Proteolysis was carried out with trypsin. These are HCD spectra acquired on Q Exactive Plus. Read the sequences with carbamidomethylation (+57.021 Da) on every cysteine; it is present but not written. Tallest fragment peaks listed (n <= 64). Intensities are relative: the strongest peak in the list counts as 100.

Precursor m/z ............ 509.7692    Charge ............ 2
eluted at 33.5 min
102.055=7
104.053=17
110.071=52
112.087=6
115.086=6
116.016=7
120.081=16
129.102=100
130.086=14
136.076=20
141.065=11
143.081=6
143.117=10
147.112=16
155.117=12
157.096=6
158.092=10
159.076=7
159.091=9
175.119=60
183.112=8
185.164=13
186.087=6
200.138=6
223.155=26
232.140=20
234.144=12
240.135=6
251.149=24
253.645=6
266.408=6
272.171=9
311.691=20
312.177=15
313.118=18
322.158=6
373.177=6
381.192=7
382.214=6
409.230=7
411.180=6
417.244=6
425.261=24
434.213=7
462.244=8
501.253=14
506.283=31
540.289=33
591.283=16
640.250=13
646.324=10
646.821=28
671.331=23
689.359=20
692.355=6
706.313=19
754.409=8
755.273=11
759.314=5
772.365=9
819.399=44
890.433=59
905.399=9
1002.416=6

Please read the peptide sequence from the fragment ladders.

The uncharged mass of the precursor at m/z 509.7692 (2+) is 1017.524 Da.

Start at 19.018 (water plus a proton) and follow the y series from the C-terminus:
y1 175.119: +156.101 = R
y3 462.244: +287.125 = a gap that fits M + R, or T + W (order open)
y4 591.283: +129.039 = E
y5 706.313: +115.030 = D
y6 819.399: +113.086 = L/I
y7 890.433: +71.034 = A
Spacing between the final y ion and MH+: 128.10 = K

Together the steps give KALDE(287.125 Da)R, with each open stretch written as its mass. L stands for leucine or isoleucine, which have the same mass.

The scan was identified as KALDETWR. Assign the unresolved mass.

TW accounts for the 287.125 gap (calc. 287.127).
Calculated mass 1017.524 Da; observed 1017.524 Da.

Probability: 99%
Ions assigned:
| m/z | ion |
|---|---|
| 175.119 | y1 +R |
| 462.244 | y3 +TW |
| 591.283 | y4 +E |
| 706.313 | y5 +D |
| 819.399 | y6 +L |
| 890.433 | y7 +A |
| 200.138 | b2 +KA |
| 158.092 | y1-NH3 |
| 183.112 | b2-NH3 |
| 501.253 | p-NH3^2+ |
| 102.055 | E immonium |
| 112.087 | R-NH3 immonium |
| 159.091 | W immonium |
Probable co-eluting peptide: HIGGCDDTMDLHR, 3+, precursor 509.55. Ions: b2 251.149, y2 312.177, y3 425.261, y4 540.289, b6 640.250, y5 671.331, b7 755.273